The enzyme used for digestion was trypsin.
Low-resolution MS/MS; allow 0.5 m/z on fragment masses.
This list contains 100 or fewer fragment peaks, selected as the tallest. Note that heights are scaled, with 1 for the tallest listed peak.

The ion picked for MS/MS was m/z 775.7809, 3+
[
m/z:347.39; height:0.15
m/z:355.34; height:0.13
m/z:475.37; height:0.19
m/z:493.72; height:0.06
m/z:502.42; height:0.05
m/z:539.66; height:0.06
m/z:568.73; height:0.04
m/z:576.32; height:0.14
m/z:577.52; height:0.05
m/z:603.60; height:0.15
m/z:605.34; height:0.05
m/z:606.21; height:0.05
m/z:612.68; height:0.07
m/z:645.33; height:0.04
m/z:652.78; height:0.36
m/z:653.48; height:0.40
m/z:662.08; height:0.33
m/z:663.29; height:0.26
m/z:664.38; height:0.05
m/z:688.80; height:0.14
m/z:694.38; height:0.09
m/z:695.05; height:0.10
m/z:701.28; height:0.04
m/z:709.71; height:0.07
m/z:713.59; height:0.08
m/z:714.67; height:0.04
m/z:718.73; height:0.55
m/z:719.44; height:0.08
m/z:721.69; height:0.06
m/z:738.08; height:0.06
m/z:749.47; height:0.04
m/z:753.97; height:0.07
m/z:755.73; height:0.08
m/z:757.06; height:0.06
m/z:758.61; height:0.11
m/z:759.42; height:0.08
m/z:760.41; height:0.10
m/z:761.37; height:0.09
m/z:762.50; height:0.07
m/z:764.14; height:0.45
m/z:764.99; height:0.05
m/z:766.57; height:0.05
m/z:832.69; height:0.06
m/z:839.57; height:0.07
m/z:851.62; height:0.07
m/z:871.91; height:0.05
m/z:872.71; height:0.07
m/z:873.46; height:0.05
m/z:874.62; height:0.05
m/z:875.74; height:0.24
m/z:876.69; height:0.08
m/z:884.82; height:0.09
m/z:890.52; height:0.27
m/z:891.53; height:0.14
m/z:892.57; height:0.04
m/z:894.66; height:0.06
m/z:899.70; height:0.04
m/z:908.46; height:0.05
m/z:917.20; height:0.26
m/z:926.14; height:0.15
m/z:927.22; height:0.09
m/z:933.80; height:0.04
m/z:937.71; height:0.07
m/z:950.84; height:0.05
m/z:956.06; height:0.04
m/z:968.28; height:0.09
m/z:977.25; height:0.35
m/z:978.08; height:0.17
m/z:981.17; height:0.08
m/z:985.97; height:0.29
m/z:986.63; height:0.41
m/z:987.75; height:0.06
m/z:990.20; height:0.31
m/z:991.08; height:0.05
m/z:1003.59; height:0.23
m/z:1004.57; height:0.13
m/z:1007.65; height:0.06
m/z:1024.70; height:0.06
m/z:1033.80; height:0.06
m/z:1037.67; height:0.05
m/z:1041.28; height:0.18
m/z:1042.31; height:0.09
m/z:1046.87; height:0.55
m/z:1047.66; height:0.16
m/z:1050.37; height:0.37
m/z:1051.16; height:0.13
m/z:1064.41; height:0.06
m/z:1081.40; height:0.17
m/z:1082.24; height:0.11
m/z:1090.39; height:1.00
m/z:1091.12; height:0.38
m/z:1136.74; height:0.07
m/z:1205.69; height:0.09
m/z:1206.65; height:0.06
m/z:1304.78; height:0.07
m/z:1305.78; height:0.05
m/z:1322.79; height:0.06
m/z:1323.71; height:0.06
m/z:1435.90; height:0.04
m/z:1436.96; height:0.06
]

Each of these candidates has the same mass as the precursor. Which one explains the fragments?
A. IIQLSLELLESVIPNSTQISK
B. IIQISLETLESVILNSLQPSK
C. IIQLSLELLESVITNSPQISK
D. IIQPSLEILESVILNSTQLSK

Selected: D, IIQPSLEILESVILNSTQLSK. b and y ion matches: 10 for A, 5 for B, 8 for C and 18 for D.

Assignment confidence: high
Marked peaks: b20++ = 1090.39, b13++ = 718.73, b19++ = 1046.87, y14-H2O++ = 764.14, y19++ = 1050.37, b12-H2O++ or b6 = 652.78, y18-H2O++ = 977.25, b12++ = 662.08, b18++ = 990.20, y18++ = 985.97, y8 = 890.52, b17-H2O++ = 917.20, b16++ = 875.74, y9 = 1003.59, y4 = 475.37, y19-H2O++ = 1041.28, b20-H2O++ = 1081.40, b17++ = 926.14, y3 = 347.39, b11-H2O++ = 603.60, y5 = 576.32, y8 isotope = 891.53, b3 = 355.34, y9 isotope = 1004.57, y7-NH3 = 760.41, b11-H2O = 1205.69, b18-H2O++ = 981.17, y17++ = 937.71, b10 = 1136.74, b12 = 1322.79, b11-H2O isotope = 1206.65, b12 isotope = 1323.71, b9 = 1007.65, b8 = 894.66, y5 isotope = 577.52, b13 = 1435.90